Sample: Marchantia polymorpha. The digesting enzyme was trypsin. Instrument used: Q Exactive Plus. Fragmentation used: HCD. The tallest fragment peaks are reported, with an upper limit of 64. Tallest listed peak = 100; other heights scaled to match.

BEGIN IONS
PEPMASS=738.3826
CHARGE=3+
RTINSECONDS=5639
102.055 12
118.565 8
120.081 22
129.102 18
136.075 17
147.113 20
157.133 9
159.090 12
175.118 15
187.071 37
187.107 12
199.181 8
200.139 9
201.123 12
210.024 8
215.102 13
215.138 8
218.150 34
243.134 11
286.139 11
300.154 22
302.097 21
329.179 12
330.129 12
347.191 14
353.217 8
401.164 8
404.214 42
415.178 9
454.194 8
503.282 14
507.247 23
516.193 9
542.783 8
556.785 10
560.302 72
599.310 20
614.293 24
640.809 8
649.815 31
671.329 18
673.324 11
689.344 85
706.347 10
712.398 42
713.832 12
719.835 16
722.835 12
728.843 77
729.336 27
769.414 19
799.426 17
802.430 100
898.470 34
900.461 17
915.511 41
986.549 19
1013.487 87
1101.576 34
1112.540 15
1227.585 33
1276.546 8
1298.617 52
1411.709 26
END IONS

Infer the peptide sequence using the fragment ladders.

The precursor at m/z 738.3826, charge 3+, has a neutral mass of 2212.126 Da.

Start at 19.018 (water plus a proton) and follow the y series from the C-terminus:
y1 147.113: +128.095 = K
y2 218.150: +71.037 = A
y3 347.191: +129.041 = E
y4 404.214: +57.023 = G
y5 503.282: +99.068 = V
y6 560.302: +57.020 = G
y7 689.344: +129.042 = E
y8 802.430: +113.086 = L/I
y9 915.511: +113.081 = L/I
y10 986.549: +71.038 = A
y11 1101.576: +115.027 = D
From the last y ion to the whole peptide (MH+): 1111.56 = an unresolved gap

The b series goes from the N-terminus, and its starting value is a proton (1.007):
b 599.310: +598.303 = an unresolved gap
b 712.398: +113.088 = L/I
b 769.414: +57.016 = G
b 898.470: +129.056 = E
b 1013.487: +115.017 = D
b 1227.585: +214.098 = possibly D + V
b 1298.617: +71.032 = A
b 1411.709: +113.092 = L/I

Joining the ladders at b 1013.487 and y 1101.576: 99.08 = V

These singly charged ions give only part of the sequence: {598.303}LGEDVDALLEGVGEAK. L is written for L/I.

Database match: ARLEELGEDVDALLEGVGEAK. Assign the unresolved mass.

ARLEE weighs 598.307, for the gap of 598.303.
The whole peptide comes to 2212.122 Da, against 2212.126 measured.

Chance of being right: 99%
Fragment ions: [(102.055, "E immonium"), (129.102, "y1-18"), (147.113, "y1"), (187.071, "GE internal"), (187.107, "DV-28 internal"), (200.139, "y2-18"), (201.123, "y2-17"), (215.102, "DV internal"), (215.138, "LE-28 internal"), (218.150, "y2"), (243.134, "LE internal"), (286.139, "VDA internal"), (300.154, "ELG internal"), (302.097, "GED internal"), (329.179, "y3-18"), (330.129, "DVD internal"), (347.191, "y3"), (401.164, "GEDV internal"), (404.214, "y4"), (415.178, "LGED internal"), (503.282, "y5"), (507.247, "b9^2"), (542.783, "y11-17^2"), (556.785, "b10^2"), (560.302, "y6"), (599.310, "b5"), (614.293, "b11^2"), (640.809, "b12-18^2"), (649.815, "b12^2"), (671.329, "y7-18"), (689.344, "y7"), (706.347, "b13^2"), (712.398, "b6"), (769.414, "b7"), (802.430, "y8"), (898.470, "b8"), (915.511, "y9"), (986.549, "y10"), (1013.487, "b9"), (1101.576, "y11"), (1227.585, "b11"), (1298.617, "b12"), (1411.709, "b13")]